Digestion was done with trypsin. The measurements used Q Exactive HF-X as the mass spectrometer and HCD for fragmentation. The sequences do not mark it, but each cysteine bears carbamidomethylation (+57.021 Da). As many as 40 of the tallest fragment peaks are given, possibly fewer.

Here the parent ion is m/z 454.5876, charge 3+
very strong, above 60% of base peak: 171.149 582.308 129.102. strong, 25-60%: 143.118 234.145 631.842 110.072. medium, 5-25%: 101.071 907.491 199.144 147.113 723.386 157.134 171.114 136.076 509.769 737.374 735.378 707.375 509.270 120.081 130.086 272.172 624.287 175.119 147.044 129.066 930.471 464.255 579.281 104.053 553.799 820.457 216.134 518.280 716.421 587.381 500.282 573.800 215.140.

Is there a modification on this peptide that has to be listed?
No reportable modification.

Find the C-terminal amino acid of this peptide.
Lysine [K].

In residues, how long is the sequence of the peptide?
13 residues.

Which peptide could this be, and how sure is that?
1. VVGAQSLKDMVSK (firm)

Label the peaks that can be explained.
171.149	a2+
582.308	y11++
129.102	y1-H2O+
234.145	y2+
631.842	y12++
101.071	imm. Q
907.491	y8+
199.144	b2+
147.113	y1+
509.769	y9-NH3++
707.375	y6+
509.270	y9-H2O++
130.086	y1-NH3+
129.066	internal GA
464.255	y4+
579.281	y5+
104.053	imm. M
553.799	y10++
820.457	y7+
216.134	y2-H2O+
518.280	y9++
573.800	y11-NH3++

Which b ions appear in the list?
b2.

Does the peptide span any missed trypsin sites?
Total missed: 1 (after K8).

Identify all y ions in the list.
y1, y2, y4, y5, y6, y7, y8, y9, y10, y11 and y12.

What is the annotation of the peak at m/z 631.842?
Ion: y12++. m/z: 631.842. Corresponds to the last 12 residues (VGAQSLKDMVSK), charge 2+.